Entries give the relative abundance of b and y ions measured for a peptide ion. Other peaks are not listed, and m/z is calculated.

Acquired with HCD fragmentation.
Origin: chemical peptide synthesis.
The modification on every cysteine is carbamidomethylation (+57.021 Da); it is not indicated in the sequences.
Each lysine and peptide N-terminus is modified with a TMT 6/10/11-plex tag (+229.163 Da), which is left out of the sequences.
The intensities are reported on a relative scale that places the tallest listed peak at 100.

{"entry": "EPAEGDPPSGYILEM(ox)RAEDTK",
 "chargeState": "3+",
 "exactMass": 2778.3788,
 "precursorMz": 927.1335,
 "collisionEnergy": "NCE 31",
 "ions": [[359.213,35,"b1"],[477.323,27,"y2"],[548.287,4,"y7^2"],[656.345,8,"b4"],[828.394,100,"b6"],[927.977,12,"y14^2"],[976.503,88,"y15^2"],[1152.039,12,"b19^2"],[1211.094,12,"y20^2"]]}

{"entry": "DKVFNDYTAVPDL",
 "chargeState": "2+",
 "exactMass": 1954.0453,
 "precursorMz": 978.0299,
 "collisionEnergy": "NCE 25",
 "ions": [[247.129,1,"y2"],[344.182,35,"y3"],[443.250,3,"y4"],[589.335,8,"b6^2"],[670.866,3,"b7^2"],[721.390,10,"b8^2"],[756.909,53,"b9^2"],[806.443,100,"b10^2"],[912.483,4,"b12^2"],[1177.662,1,"b6"],[1512.810,1,"b9"],[1611.878,3,"b10"]]}

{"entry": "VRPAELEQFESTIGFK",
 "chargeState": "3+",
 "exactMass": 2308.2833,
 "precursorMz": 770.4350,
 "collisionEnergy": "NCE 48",
 "ions": [[327.218,7,"b4^2"],[329.239,21,"b1"],[376.276,72,"y1"],[391.740,56,"b5^2"],[448.282,16,"b6^2"],[485.340,20,"b2"],[512.803,56,"b7^2"],[523.344,31,"y2"],[576.832,49,"b8^2"],[580.366,100,"y3"],[650.367,11,"b9^2"],[653.430,4,"b4"],[693.450,19,"y4"],[714.888,4,"b10^2"],[782.472,29,"b5"],[794.497,8,"y5"],[881.529,10,"y6"],[895.556,12,"b6"],[1024.599,33,"b7"],[1152.657,12,"b8"]]}

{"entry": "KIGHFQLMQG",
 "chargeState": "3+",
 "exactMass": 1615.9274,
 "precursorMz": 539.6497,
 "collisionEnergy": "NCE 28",
 "ions": [[204.098,18,"y2"],[294.218,4,"b1^2"],[335.138,5,"y3"],[447.800,22,"b4^2"],[521.334,23,"b5^2"],[585.363,100,"b6^2"],[641.905,96,"b7^2"],[707.426,53,"b8^2"]]}

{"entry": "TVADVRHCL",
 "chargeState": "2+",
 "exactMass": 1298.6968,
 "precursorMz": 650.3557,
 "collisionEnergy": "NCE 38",
 "ions": [[292.133,9,"y2"],[331.218,18,"b1"],[429.191,18,"y3"],[430.286,9,"b2"],[436.264,14,"b6^2"],[501.323,9,"b3"],[504.793,11,"b7^2"],[584.808,24,"b8^2"],[616.350,97,"b4"],[684.361,100,"y5"],[715.419,6,"b5"],[799.388,2,"y6"],[870.425,6,"y7"],[871.520,3,"b6"],[969.493,8,"y8"]]}